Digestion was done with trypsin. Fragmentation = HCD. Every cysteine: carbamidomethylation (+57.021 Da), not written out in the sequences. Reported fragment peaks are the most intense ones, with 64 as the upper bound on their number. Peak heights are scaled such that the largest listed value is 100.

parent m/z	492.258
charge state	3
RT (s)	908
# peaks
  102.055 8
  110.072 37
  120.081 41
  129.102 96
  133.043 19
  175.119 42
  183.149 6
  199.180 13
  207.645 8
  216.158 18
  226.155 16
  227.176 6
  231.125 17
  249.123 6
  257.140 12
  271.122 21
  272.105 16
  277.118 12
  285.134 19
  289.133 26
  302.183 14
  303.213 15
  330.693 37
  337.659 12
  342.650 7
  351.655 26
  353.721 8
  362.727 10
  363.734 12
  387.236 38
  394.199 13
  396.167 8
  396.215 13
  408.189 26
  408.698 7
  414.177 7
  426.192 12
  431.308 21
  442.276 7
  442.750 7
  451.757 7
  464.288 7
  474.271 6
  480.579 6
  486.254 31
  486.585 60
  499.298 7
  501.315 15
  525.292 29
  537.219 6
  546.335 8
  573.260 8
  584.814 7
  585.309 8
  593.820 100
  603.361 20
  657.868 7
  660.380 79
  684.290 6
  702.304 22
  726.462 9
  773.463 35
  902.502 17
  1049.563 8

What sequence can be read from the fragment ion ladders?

Taking the precursor at m/z 492.258 with its charge of 3+, we get a neutral mass of 1473.752 Da.

y ions: C-terminus first, starting mass water plus a proton (19.018):
y1 175.119: +156.101 = R
y2 303.213: +128.094 = K
y3 431.308: +128.095 = K
y4 546.335: +115.027 = D
y5 603.361: +57.026 = G
y6 660.380: +57.019 = G
y7 773.463: +113.083 = L/I
y8 902.502: +129.039 = E
Between the last y ion and the whole peptide (MH+): 572.26 = an unresolved gap

The b ladder begins at 1.007 (a proton) and is read from the N-terminus:
b2 289.133: +288.126 = a gap that fits C(+57.02) + K (order open)
b3 426.192: +137.059 = H
b4 573.260: +147.068 = F
b5 702.304: +129.044 = E

From these steps alone: [gap 288.126]HFELGGDKKR. Each L may be isoleucine.

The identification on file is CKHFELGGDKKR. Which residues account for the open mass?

- C[Carbamidomethyl]K: calculated 288.126, observed 288.126
Its calculated mass is 1473.751 Da, and the precursor gives 1473.752.

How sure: 99%
Assignments: E immonium = 102.055, H immonium = 110.072, F immonium = 120.081, a1+ = 133.043, y1+ = 175.119, y3-NH3++ = 207.645, y3++ = 216.158, int(FE-CO) = 249.123, int(HF-CO) = 257.140, b2-H2O+ = 271.122, b2-NH3+ = 272.105, int(FE) = 277.118, int(HF) = 285.134, b2+ = 289.133, y5++ = 302.183, y2+ = 303.213, y6++ = 330.693, b5-H2O++ = 342.650, b5++ = 351.655, y7++ = 387.236, int(HFE-H2O) = 396.167, y10+++ = 396.215, int(HFE) = 414.177, b3+ = 426.192, y3+ = 431.308, y8-H2O++ = 442.750, y8++ = 451.757, precursor-H2O+++ = 486.254, precursor-NH3+++ = 486.585, y9++ = 525.292, y4+ = 546.335, b4+ = 573.260, y10-H2O++ = 584.814, y10-NH3++ = 585.309, y10++ = 593.820, y5+ = 603.361, y11++ = 657.868, y6+ = 660.380, b5-H2O+ = 684.290, b5+ = 702.304, y7+ = 773.463, y8+ = 902.502